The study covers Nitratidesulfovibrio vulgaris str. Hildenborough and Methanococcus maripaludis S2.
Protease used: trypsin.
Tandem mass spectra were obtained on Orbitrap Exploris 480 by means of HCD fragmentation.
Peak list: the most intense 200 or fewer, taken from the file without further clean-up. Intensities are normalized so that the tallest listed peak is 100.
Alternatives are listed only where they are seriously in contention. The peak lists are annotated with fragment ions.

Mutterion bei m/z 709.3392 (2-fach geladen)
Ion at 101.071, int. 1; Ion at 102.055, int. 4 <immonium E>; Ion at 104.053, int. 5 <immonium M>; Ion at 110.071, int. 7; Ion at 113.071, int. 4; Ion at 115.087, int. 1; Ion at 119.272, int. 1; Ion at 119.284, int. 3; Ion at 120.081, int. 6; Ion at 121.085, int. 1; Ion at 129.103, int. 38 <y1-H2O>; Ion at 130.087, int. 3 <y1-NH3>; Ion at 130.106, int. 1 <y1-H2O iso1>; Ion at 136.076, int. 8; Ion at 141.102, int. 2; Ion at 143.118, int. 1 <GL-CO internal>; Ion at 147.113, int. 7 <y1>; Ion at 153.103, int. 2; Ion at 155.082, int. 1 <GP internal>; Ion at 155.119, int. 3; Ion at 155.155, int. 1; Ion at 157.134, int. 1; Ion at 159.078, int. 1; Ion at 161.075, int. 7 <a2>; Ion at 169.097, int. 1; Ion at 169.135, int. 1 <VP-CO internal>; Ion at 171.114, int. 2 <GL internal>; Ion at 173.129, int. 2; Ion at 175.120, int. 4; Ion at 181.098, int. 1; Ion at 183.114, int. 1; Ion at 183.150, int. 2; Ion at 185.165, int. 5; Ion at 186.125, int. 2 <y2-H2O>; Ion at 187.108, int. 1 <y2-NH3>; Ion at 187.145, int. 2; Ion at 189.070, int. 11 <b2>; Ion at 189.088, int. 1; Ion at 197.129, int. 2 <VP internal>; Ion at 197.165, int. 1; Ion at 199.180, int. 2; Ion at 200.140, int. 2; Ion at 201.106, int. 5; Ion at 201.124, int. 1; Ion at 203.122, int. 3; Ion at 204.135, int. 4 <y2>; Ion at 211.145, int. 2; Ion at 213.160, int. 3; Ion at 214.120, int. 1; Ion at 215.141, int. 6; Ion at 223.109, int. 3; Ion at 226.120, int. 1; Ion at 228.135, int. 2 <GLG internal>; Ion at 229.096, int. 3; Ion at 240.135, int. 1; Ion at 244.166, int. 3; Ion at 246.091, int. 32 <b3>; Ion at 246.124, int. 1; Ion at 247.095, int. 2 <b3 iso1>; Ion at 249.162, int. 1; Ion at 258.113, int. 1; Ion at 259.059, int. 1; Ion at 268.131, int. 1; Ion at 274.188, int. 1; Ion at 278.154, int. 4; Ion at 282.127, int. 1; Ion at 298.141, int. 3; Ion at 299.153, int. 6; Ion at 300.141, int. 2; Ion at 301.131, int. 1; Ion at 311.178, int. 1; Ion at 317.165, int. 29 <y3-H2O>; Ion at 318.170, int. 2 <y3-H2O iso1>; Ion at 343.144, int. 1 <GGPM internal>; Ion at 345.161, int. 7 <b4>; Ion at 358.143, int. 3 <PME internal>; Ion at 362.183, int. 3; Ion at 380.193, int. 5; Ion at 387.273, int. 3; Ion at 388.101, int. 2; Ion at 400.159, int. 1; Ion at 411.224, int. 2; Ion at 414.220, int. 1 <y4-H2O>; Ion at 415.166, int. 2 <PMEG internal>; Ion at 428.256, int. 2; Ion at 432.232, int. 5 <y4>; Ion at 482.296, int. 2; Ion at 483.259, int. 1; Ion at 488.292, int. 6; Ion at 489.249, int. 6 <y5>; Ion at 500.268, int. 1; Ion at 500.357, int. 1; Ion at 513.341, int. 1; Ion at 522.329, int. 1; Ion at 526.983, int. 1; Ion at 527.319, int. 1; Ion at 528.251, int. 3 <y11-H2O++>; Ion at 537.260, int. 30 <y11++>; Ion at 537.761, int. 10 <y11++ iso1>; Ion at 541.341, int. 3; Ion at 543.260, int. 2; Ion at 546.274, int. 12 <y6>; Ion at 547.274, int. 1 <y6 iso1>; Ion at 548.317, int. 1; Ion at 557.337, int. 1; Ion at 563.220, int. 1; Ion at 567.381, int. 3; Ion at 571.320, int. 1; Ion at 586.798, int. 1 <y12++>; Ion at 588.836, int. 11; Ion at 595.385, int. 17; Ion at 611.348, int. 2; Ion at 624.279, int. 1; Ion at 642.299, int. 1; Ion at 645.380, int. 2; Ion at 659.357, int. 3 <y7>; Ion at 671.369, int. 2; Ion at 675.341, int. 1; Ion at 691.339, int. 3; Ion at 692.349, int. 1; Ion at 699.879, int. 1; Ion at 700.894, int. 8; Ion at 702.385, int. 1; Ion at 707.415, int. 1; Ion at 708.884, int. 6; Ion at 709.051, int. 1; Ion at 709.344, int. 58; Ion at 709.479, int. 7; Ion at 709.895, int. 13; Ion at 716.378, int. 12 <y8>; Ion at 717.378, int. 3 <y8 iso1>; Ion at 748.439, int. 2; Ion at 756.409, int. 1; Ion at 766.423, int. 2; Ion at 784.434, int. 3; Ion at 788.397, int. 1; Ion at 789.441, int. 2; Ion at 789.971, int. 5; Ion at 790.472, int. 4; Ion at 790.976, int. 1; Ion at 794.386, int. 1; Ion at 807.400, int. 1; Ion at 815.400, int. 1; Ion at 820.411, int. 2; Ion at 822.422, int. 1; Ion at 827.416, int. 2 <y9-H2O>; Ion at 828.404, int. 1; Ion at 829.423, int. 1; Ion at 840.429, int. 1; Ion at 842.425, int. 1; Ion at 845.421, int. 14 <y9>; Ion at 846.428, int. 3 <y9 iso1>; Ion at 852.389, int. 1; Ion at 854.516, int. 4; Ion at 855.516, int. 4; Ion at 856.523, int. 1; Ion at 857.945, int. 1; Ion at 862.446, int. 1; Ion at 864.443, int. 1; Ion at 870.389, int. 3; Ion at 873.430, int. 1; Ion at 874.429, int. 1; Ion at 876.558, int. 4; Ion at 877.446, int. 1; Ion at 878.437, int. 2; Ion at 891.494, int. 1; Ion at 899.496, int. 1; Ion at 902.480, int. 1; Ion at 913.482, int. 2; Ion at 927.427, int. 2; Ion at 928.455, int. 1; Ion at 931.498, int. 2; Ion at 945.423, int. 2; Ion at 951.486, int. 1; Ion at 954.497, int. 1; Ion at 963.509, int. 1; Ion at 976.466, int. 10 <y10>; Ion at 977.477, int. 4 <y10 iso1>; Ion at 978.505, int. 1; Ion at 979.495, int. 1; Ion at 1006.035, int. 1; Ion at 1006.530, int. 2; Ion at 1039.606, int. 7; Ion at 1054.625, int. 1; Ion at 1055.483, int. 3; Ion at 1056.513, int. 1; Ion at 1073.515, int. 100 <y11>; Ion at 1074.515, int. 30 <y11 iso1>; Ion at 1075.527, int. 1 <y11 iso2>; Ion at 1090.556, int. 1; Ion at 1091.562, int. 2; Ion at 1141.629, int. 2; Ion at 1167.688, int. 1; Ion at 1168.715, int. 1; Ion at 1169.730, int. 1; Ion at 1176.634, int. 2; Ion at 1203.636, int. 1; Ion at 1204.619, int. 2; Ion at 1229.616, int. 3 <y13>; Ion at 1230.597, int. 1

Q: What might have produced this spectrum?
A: GMGVPMEGLGGPMGK (prob. 99%)

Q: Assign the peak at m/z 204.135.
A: The identity of the m/z 204.135 peak is y2: the last 2 residues (GK), charge 1+.

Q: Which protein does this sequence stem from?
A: Heat shock protein Hsp20 (hsp20, Q6LZE5, Methanococcus maripaludis), residues 18 to 32.

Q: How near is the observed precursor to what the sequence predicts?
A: Theoretical m/z 709.3355; mass error +5.3 ppm.

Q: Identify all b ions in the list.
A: b2, b3 and b4.